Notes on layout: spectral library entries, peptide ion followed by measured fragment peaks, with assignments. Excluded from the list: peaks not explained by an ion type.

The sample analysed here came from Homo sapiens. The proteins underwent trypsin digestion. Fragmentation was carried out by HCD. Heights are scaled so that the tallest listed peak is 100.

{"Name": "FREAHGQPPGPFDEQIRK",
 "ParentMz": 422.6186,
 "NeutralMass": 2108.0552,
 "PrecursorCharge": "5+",
 "m_z": [101.071, 102.055, 110.072, 120.081, 127.087, 155.081, 195.113, 252.133, 303.213, 321.160, 344.854, 349.671, 373.137, 404.693, 413.700, 453.226, 462.226, 468.252, 504.255, 516.775, 544.353, 545.293, 673.400, 698.336, 771.390, 788.428, 826.398, 935.493],
 "intensity": [10, 3, 50, 42, 9, 5, 4, 18, 4, 11, 5, 9, 3, 4, 100, 3, 12, 14, 3, 28, 5, 14, 18, 11, 4, 23, 30, 17],
 "annotation": ["imm(Q)", "imm(E)", "imm(H)", "imm(F)", "int(PG-CO)", "int(PG)", "int(PP)", "int(PPG)", "y2", "b5++", "y8+++", "b6++", "int(DEQ)", "b7-H2O++", "b7++", "b8-H2O++", "b8++", "y7++", "b4", "y8++", "y4", "y9++", "y5", "b6", "y6-NH3", "y6", "b7", "y7"]}
Confidence: 0.99

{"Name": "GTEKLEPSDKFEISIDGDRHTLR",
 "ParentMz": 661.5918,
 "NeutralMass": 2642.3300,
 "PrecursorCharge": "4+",
 "m_z": [120.080, 131.081, 141.066, 159.076, 175.119, 215.138, 240.134, 243.133, 244.129, 249.122, 258.144, 270.108, 277.118, 300.118, 341.708, 371.227, 427.732, 428.212, 511.286, 526.309, 529.296, 541.785, 562.966, 585.303, 640.329, 641.845, 657.083, 657.338, 657.586, 658.339, 697.361, 704.322, 706.366, 770.896, 771.396, 779.900, 786.077, 843.948, 854.456, 901.463, 944.977, 952.455, 957.448, 984.998, 993.504, 1058.031],
 "intensity": [10, 8, 9, 8, 33, 12, 24, 7, 11, 7, 6, 17, 9, 10, 25, 9, 71, 15, 15, 9, 16, 7, 9, 48, 12, 61, 7, 14, 10, 36, 15, 8, 69, 6, 8, 100, 6, 20, 6, 12, 14, 7, 15, 8, 25, 6],
 "annotation": ["imm(F)", "a2", "b2-H2O", "b2", "y1", "int(TL)", "int(EK-H2O)", "int(LE)", "int(DK)", "int(FE-CO)", "int(EK)", "b3-H2O", "int(FE)", "int(PSD)", "y5++", "int(EKL)", "y7++", "int(PSDK)", "b5-H2O", "y4", "b5", "y9++", "y14+++", "y10++", "b6-H2O", "y11++", "p-H2O++++", "p-H2O++++ M+1", "p-H2O++++ M+2", "b6", "y12-H2O++", "int(PSDKFE)", "y12++", "y13-H2O++", "y13-H2O++ M+1", "y13++", "y20+++", "y14++", "y7", "y15++", "y16++", "y8-NH3", "b9", "y17-NH3++", "y17++", "y18++"]}
Confidence: 0.99